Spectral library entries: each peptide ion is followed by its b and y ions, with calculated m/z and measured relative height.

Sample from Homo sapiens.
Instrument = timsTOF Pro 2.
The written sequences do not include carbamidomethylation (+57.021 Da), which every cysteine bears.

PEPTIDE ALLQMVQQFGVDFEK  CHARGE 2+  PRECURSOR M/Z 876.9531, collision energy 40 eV
[276.1554:29] "y(2)"
[298.2125:28] "b(3)"
[423.2238:20] "y(3)"
[426.2711:34] "b(4)"
[538.2507:49] "y(4)"
[557.3116:91] "b(5)"
[637.3192:24] "y(5)"
[656.3800:33] "b(6)"
[694.3406:38] "y(6)"
[784.4386:20] "b(7)"
[841.4091:18] "y(7)"
[912.4971:36] "b(8)"
[969.4677:28] "y(8)"
[1059.5656:22] "b(9)"
[1097.5262:100] "y(9)"
[1196.5946:41] "y(10)"
[1215.6554:12] "b(11)"
[1327.6351:9] "y(11)"
[1330.6824:16] "b(12)"
[1455.6937:16] "y(12)"
[1477.7509:15] "b(13)"

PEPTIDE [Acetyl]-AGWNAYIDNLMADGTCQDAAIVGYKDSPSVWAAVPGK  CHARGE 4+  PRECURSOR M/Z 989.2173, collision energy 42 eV
[301.1870:30] "y(3)"
[357.1557:71] "b(3)"
[471.1987:85] "b(4)"
[506.2847:41] "y(10)^2+"
[542.2358:100] "b(5)"
[542.3297:35] "y(6)"
[671.3617:34] "y(13)^2+"
[705.2991:68] "b(6)"
[728.4090:27] "y(7)"
[781.4041:37] "y(15)^2+"
[818.3832:23] "b(7)"
[830.9383:44] "y(16)^2+"
[887.4803:35] "y(17)^2+"
[914.5094:26] "y(9)"
[922.9989:42] "y(18)^2+"
[933.4101:20] "b(8)"
[958.5175:36] "y(19)^2+"
[1011.5622:23] "y(10)"
[1016.0309:36] "y(20)^2+"
[1047.4530:17] "b(9)"
[1080.0602:24] "y(21)^2+"
[1098.5942:28] "y(11)"
[1160.0756:39] "y(22)^2+"
[1160.5371:41] "b(10)"
[1210.5994:39] "y(23)^2+"
[1239.1101:65] "y(24)^2+"
[1296.6235:49] "y(25)^2+"
[1332.1421:59] "y(26)^2+"
[1341.7162:9] "y(13)"
[1362.6147:11] "b(12)"
[1397.6624:26] "y(27)^2+"
[1454.2045:36] "y(28)^2+"
[1511.2258:13] "y(29)^2+"
[1625.2814:38] "y(31)^2+"

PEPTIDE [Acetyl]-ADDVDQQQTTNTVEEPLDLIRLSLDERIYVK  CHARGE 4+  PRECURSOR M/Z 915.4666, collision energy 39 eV
[344.1089:100] "b(3)"
[443.1772:71] "b(4)"
[558.2042:34] "b(5)"
[618.3533:33] "y(10)^2+"
[678.4297:37] "y(5)"
[686.2628:88] "b(6)"
[814.3214:26] "b(7)"
[867.0015:57] "y(14)^2+"
[942.3799:52] "b(8)"
[972.0698:60] "y(16)^2+"
[1035.5834:79] "y(8)"
[1036.5912:67] "y(17)^2+"
[1043.4276:90] "b(9)"
[1101.1124:77] "y(18)^2+"
[1150.6466:70] "y(19)^2+"
[1201.1705:65] "y(20)^2+"
[1308.7158:40] "y(22)^2+"
[1359.5659:19] "b(12)"

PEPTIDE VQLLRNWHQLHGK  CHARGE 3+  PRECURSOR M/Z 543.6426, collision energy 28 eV
[341.1932:17] "y(3)"
[360.2010:32] "y(6)^2+"
[454.2773:22] "y(4)"
[454.3024:16] "b(4)"
[510.2621:2] "y(8)^2+"
[582.3358:26] "y(5)"
[588.3127:28] "y(9)^2+"
[588.3253:24] "b(9)^2+"
[644.8547:39] "y(10)^2+"
[644.8673:34] "b(10)^2+"
[701.3967:100] "y(11)^2+"
[713.3967:30] "b(11)^2+"
[719.3947:15] "y(6)"
[724.4464:25] "b(6)"
[765.4260:27] "y(12)^2+"
[910.5258:17] "b(7)"
[1047.5847:21] "b(8)"

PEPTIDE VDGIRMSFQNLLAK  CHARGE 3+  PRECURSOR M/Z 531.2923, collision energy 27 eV
[558.3610:48] "y(5)"
[686.4196:58] "y(6)"
[687.8635:53] "b(12)^2+"
[689.3872:60] "y(12)^2+"
[746.9007:100] "y(13)^2+"
[759.3818:29] "b(7)"
[833.4880:30] "y(7)"
[906.4502:60] "b(8)"

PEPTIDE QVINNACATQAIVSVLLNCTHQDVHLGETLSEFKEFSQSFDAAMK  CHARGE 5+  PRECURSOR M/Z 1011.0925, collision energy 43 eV
[341.2183:89] "b(3)"
[349.1904:54] "y(3)"
[420.2275:53] "y(4)"
[455.2613:57] "b(4)"
[535.2545:43] "y(5)"
[569.3042:79] "b(5)"
[640.3413:100] "b(6)"
[682.3229:39] "y(6)"
[769.3549:30] "y(7)"
[800.3719:57] "b(7)"
[871.4091:31] "b(8)"
[897.4135:32] "y(8)"
[972.4567:38] "b(9)"
[983.4667:7] "y(17)^2+"
[984.4455:45] "y(9)"
[1076.4988:35] "y(19)^2+"
[1100.5154:53] "b(10)"
[1131.5139:79] "y(10)"
[1133.0408:80] "y(20)^2+"
[1171.5525:45] "b(11)"
[1251.1045:41] "y(22)^2+"
[1276.1232:63] "b(23)^2+"
[1383.7050:30] "b(13)"
[1569.8053:57] "b(15)"

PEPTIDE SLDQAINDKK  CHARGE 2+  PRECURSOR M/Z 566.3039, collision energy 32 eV
[275.2078:85] "y(2)"
[444.2089:51] "b(4)"
[504.2776:46] "y(4)"
[515.2460:98] "b(5)"
[617.3617:63] "y(5)"
[628.3301:100] "b(6)"
[688.3988:46] "y(6)"
[816.4574:54] "y(7)"
[857.4000:36] "b(8)"
[931.4843:79] "y(8)"
[985.4949:34] "b(9)"

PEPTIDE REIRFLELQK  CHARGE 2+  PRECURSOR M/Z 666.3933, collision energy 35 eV
[399.2350:87] "b(3)"
[630.3821:63] "y(5)"
[702.4045:100] "b(5)"
[777.4505:40] "y(6)"
[944.5312:21] "b(7)"
[1046.6357:42] "y(8)"
[1057.6152:54] "b(8)"
[1175.6783:58] "y(9)"
[1185.6738:17] "b(9)"

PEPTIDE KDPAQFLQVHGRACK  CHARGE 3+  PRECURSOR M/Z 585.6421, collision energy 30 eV
[364.6847:82] "y(6)^2+"
[478.2482:40] "y(8)^2+"
[540.2776:66] "b(5)"
[591.3032:75] "y(5)"
[608.3244:53] "y(10)^2+"
[687.3461:87] "b(6)"
[728.3621:94] "y(6)"
[756.3986:100] "y(13)^2+"
[800.4301:27] "b(7)"
[813.9121:96] "y(14)^2+"
[827.4305:45] "y(7)"
[928.4887:72] "b(8)"
[1068.5731:74] "y(9)"